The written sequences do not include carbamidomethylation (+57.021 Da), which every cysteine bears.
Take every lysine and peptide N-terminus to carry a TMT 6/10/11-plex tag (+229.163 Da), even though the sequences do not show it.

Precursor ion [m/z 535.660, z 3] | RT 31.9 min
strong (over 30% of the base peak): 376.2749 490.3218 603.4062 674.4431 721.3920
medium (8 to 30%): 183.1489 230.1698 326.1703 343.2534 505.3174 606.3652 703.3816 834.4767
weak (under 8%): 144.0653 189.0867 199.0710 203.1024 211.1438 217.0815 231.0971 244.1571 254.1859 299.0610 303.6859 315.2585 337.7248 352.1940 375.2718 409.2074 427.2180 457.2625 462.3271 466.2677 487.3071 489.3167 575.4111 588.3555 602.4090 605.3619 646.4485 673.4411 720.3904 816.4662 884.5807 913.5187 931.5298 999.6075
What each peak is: y1 at 376.2749; y2 at 505.3174; y3 at 606.3652; y3^2 at 303.6859; y4 at 721.3920; y5 at 834.4767; y6 at 931.5298; y6^2 at 466.2677; b1 at 343.2534; b2 at 490.3218; b3 at 603.4062; b4 at 674.4431; b6 at 884.5807; b7 at 999.6075; y2-18 at 487.3071; y2-18^2 at 244.1571; y3-18 at 588.3555; y4-18 at 703.3816; y4-18^2 at 352.1940; y5-18 at 816.4662; y6-18 at 913.5187; y6-18^2 at 457.2625; a1 at 315.2585; a2 at 462.3271; a3 at 575.4111; a4 at 646.4485; internal PL-28 at 183.1489; internal DT-28 at 189.0867; internal DT-18 at 199.0710; internal TE-28 at 203.1024; internal PL at 211.1438; internal DT at 217.0815; internal TE at 231.0971; internal PLD at 326.1703; internal PLDT at 427.2180; tag ion at 230.1698
Ranked matches: {"LFLAPLDTEK": "almost certain, 99%"}
Calculated mass: 1603.9591 Da | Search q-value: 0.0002 | Neutral mass: 1603.958 Da | Stretches of unproven order: none

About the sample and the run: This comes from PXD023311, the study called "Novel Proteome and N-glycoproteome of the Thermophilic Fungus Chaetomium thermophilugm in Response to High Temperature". The material is from Thermochaetoides thermophila. The protein sample was treated with trypsin for digestion. For these measurements the instrument was Q Exactive Plus and fragmentation was done by HCD.